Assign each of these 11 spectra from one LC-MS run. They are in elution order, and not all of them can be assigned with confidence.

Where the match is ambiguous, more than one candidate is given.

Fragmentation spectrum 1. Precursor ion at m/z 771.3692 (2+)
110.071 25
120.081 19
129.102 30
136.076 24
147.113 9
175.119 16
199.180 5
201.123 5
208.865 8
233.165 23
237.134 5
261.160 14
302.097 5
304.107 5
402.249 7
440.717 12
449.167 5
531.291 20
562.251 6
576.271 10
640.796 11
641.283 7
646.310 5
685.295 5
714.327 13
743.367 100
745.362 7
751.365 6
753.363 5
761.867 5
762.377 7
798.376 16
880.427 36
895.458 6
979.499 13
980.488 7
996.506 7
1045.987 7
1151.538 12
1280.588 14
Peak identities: 110.071 -> H immonium, 120.081 -> F immonium, 175.119 -> y1, 233.165 -> a2, 237.134 -> internal-VH, 261.160 -> b2, 302.097 -> internal-EGD, 402.249 -> y3, 440.717 -> y7++, 449.167 -> internal-FEGD, 531.291 -> y4, 562.251 -> b5, 576.271 -> y10++, 640.796 -> y11++, 646.310 -> y5, 714.327 -> y12++, 743.367 -> y6, 761.867 -> parent-H2O++, 798.376 -> b7, 880.427 -> y7, 979.499 -> y8, 1151.538 -> y10, 1280.588 -> y11
Candidate sequences:
1. LFEGDVHPDENIR selected as M+1: 0.99

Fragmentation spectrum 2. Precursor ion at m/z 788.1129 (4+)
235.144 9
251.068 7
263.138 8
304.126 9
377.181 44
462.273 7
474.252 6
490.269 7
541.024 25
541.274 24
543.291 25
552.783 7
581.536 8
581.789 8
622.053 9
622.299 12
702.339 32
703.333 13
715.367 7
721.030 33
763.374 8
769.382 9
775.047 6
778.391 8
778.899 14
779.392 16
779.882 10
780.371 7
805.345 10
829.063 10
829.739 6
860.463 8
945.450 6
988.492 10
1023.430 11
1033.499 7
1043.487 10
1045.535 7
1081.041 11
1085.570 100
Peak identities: 805.345 -> y15++, 1023.430 -> y19++
Candidate sequences:
1. LTITGATVENTGSYEC(cam)TATNTHGTDM(ox)GLSK selected as M+3: 0.40

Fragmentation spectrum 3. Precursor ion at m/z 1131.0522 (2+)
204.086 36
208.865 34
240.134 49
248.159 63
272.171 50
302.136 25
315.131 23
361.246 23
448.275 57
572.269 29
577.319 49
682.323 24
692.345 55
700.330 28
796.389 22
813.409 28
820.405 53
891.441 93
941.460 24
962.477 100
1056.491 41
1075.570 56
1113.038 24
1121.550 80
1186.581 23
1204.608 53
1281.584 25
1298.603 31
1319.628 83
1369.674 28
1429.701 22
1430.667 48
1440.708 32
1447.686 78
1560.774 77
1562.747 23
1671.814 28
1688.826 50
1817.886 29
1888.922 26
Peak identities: 240.134 -> b2-H2O, 248.159 -> y2, 315.131 -> internal-NAE, 361.246 -> y3, 448.275 -> y4, 572.269 -> b5, 577.319 -> y5, 682.323 -> b6-H2O, 692.345 -> y6, 700.330 -> b6, 796.389 -> b7-NH3, 813.409 -> b7, 820.405 -> y7, 891.441 -> y8, 941.460 -> b8, 962.477 -> y9, 1056.491 -> b9, 1075.570 -> y10, 1121.550 -> parent-H2O++, 1186.581 -> y11-H2O, 1204.608 -> y11, 1281.584 -> b11-NH3, 1298.603 -> b11, 1319.628 -> y12, 1369.674 -> b12, 1429.701 -> y13-H2O, 1430.667 -> y13-NH3, 1440.708 -> b13, 1447.686 -> y13, 1560.774 -> y14, 1671.814 -> y15-NH3, 1688.826 -> y15, 1817.886 -> y16, 1888.922 -> y17
Candidate sequences:
1. EKNAEQLQDELAAQDESITK selected as M+1: 0.99

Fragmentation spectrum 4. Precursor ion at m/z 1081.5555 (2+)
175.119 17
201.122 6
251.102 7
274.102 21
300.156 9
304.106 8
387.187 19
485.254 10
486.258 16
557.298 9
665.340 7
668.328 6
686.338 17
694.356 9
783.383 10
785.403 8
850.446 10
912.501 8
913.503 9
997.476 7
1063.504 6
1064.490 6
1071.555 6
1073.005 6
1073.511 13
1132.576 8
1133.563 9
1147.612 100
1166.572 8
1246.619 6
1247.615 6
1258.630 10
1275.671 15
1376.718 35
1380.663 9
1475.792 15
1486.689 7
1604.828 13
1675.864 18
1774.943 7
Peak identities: 175.119 -> y1, 201.122 -> internal-VT, 274.102 -> b3, 300.156 -> internal-DAI, 387.187 -> b4, 486.258 -> b5, 557.298 -> b6, 668.328 -> b7-H2O, 686.338 -> b7, 694.356 -> y6, 785.403 -> b8, 850.446 -> y8, 997.476 -> b10-NH3, 1147.612 -> y11, 1258.630 -> y12-NH3, 1275.671 -> y12, 1376.718 -> y13, 1475.792 -> y14, 1604.828 -> y15, 1675.864 -> y16, 1774.943 -> y17
Candidate sequences:
1. SDAIVAEVTQPSLGVGYEIGR selected as M+1: 0.98

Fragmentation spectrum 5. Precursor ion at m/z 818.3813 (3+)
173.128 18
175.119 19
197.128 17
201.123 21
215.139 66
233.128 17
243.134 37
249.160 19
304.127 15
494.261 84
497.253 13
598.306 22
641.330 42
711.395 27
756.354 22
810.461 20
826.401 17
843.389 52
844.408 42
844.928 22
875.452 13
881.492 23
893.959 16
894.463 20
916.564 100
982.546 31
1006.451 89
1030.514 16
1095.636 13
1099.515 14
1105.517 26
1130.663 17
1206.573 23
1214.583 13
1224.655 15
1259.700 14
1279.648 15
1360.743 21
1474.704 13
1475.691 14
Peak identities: 173.128 -> internal-TV-CO, 197.128 -> internal-PV, 201.123 -> internal-TV, 215.139 -> a2, 243.134 -> b2, 494.261 -> y4, 641.330 -> y5, 756.354 -> y6, 843.389 -> b8, 1006.451 -> y8, 1105.517 -> y9, 1206.573 -> y10
Candidate sequences:
1. EIMTN(deam)GPVEGAFTVYSDFPSYK: 0.45
2. EIMTNGPVEGAFTVYSDFPSYK selected as M+1: 0.45
Deamidation and a 13C precursor both add about 1 Da.

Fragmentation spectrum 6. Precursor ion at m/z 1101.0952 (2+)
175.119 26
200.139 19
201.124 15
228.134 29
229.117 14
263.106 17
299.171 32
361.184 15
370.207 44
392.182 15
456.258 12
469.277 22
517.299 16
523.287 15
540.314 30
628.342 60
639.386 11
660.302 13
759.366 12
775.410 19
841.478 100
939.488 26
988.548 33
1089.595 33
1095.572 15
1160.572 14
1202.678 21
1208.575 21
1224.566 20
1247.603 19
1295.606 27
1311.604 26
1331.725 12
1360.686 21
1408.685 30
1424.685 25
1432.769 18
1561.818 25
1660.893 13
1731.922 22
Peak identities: 200.139 -> a2, 201.124 -> internal-VE-CO, 228.134 -> b2, 229.117 -> internal-VE, 299.171 -> b3, 370.207 -> b4, 469.277 -> b5, 517.299 -> y4, 523.287 -> b6-NH3, 540.314 -> b6, 639.386 -> b7, 841.478 -> y7, 988.548 -> y8, 1089.595 -> y9, 1202.678 -> y10, 1331.725 -> y11, 1432.769 -> y12, 1561.818 -> y13, 1660.893 -> y14, 1731.922 -> y15
Candidate sequences:
1. NIAAVAVETEITFPQVEQLK selected as M+1: 0.99

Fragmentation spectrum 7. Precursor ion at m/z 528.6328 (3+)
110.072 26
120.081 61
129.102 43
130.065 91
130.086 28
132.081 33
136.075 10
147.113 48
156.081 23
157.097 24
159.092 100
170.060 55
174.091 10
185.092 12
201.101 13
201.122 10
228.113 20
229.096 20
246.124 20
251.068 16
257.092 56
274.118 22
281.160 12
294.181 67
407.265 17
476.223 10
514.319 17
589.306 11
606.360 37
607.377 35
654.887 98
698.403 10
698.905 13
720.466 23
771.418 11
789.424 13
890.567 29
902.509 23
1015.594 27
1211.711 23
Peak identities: 110.072 -> H immonium, 120.081 -> F immonium, 129.102 -> y1-H2O, 130.086 -> y1-NH3, 147.113 -> y1, 157.097 -> internal-SP-CO, 159.092 -> W immonium, 185.092 -> internal-SP, 201.122 -> internal-IS, 246.124 -> a2, 274.118 -> b2, 294.181 -> y2, 407.265 -> y3, 476.223 -> internal-PPSHG, 514.319 -> y9++, 589.306 -> internal-PPSHGI, 606.360 -> y11++, 607.377 -> y5, 654.887 -> y12++, 698.403 -> y13++, 698.905 -> y13++ iso1, 720.466 -> y6, 890.567 -> y8, 1211.711 -> y11
Candidate sequences:
1. WSPPSHGIISLLFK selected as M+2: 0.99

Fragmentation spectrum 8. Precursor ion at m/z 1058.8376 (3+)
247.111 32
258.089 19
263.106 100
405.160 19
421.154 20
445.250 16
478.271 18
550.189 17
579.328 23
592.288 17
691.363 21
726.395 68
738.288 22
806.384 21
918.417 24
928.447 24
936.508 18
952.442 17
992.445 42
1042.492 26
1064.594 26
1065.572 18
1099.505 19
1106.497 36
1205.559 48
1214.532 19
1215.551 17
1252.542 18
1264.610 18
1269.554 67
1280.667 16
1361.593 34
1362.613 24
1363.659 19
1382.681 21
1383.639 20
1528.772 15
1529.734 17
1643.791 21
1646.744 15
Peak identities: 247.111 -> internal-VM(ox), 445.250 -> y4, 579.328 -> b5, 592.288 -> y5, 691.363 -> y6, 726.395 -> b6, 806.384 -> y7, 918.417 -> y8-NH3, 928.447 -> y9-CH4SO, 992.445 -> y9, 1042.492 -> y10-CH4SO, 1064.594 -> b9, 1106.497 -> y10, 1205.559 -> y11-CH4SO, 1215.551 -> y21-NH3++, 1252.542 -> y11-NH3, 1269.554 -> y11, 1280.667 -> b11, 1528.772 -> b13, 1529.734 -> y13, 1643.791 -> b14
Candidate sequences:
1. NITHLFPIQSETFDFIYNGEDVM(ox)AQAR selected as M+2: 0.98

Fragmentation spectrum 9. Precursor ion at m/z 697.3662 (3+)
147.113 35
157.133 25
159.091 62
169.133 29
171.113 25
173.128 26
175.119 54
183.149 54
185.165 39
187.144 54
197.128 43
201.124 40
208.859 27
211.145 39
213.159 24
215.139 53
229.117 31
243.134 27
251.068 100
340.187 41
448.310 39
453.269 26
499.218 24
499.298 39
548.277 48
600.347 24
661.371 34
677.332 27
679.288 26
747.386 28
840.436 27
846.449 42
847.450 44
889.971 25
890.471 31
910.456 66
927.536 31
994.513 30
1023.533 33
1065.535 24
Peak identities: 175.119 -> y1, 499.218 -> b4, 499.298 -> y4, 600.347 -> y5, 747.386 -> y6, 846.449 -> y7-CH4SO, 847.450 -> y7-CH4SO iso1, 910.456 -> y7, 1023.533 -> y8
Candidate sequences:
1. YTYAIPLEIIYM(ox)TPLNR selected as M+3: 0.90

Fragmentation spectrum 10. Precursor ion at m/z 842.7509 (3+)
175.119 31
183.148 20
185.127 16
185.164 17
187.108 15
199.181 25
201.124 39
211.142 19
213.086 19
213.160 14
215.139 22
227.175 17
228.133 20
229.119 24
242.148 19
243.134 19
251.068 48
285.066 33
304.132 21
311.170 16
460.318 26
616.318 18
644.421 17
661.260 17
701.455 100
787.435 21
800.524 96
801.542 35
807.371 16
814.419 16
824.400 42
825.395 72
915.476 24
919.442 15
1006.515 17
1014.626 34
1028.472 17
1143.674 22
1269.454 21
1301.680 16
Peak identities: 228.133 -> internal-VGA, 242.148 -> internal-GAI, 460.318 -> y4, 661.260 -> b7, 701.455 -> y7, 800.524 -> y8, 1269.454 -> b13
Candidate sequences:
1. AMSDANAGDYESGIETLVGAISLIK selected as M+1: 0.60

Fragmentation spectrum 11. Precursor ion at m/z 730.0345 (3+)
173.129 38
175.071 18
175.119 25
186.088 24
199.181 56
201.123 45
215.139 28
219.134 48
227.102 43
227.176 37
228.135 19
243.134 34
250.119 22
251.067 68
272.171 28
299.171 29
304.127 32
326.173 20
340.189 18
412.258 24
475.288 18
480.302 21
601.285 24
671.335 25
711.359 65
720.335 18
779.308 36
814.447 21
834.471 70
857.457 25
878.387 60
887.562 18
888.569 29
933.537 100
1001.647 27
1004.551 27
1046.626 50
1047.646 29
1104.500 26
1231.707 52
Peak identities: 201.123 -> y2-H2O, 219.134 -> y2, 250.119 -> a2, 779.308 -> b6, 857.457 -> y7, 878.387 -> b7, 1104.500 -> b9
Candidate sequences:
1. NYKEEDVPEILKEFFSSI selected as M+1: 0.85

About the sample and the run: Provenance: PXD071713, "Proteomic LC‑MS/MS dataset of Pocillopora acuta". The origin of the sample is Pocillopora acuta. Proteolysis: trypsin. The spectra come from Q Exactive HF, and fragmentation was by HCD.